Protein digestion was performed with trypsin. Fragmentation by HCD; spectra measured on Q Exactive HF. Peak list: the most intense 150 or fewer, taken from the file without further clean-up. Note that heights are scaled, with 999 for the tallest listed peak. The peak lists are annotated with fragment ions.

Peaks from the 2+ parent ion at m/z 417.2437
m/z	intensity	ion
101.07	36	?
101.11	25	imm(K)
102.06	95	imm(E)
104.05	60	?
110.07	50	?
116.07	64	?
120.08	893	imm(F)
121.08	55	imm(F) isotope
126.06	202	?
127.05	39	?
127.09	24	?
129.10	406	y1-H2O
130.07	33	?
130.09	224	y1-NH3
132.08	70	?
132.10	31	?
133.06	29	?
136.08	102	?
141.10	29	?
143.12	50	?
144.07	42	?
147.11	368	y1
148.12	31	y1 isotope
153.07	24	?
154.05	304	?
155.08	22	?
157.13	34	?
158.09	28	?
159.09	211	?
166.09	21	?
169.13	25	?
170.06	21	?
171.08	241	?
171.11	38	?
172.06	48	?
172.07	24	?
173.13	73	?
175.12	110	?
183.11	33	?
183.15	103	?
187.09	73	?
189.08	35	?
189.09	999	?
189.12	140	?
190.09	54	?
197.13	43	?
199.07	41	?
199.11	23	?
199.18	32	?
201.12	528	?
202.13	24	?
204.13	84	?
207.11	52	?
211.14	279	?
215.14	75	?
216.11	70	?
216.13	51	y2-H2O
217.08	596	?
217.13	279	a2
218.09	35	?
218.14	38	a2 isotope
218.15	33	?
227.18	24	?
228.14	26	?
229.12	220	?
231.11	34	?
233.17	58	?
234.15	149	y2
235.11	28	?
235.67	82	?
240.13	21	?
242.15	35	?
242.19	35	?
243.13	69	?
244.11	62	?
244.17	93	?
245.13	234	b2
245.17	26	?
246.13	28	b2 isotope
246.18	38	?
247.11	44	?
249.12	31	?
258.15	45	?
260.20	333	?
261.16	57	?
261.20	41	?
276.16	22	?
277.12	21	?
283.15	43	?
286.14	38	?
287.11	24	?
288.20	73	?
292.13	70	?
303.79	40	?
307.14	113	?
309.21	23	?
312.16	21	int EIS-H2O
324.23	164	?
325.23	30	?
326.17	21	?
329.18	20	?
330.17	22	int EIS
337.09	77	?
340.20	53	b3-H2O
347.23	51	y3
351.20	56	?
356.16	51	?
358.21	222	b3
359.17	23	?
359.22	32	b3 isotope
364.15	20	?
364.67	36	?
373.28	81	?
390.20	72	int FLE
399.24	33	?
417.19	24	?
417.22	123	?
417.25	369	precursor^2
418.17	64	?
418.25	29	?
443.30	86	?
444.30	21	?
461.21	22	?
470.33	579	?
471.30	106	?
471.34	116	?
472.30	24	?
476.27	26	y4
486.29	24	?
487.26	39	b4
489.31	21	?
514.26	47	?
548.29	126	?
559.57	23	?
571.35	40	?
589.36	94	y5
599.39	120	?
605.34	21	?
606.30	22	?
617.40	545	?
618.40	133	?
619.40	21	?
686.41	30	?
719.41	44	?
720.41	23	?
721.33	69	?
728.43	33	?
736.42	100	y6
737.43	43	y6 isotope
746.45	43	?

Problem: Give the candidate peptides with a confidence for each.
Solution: PFLEISK (confidence 99%)

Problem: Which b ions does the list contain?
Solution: b2, b3 and b4.

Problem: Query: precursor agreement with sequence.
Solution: Theoretical m/z = 417.2420, thus error = +4.1 ppm.

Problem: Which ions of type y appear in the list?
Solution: y1, y2, y3, y4, y5 and y6.

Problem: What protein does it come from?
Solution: Copine-3 (LOC116306839, A0A6P8J029, Actinia tenebrosa), residues 158 to 164.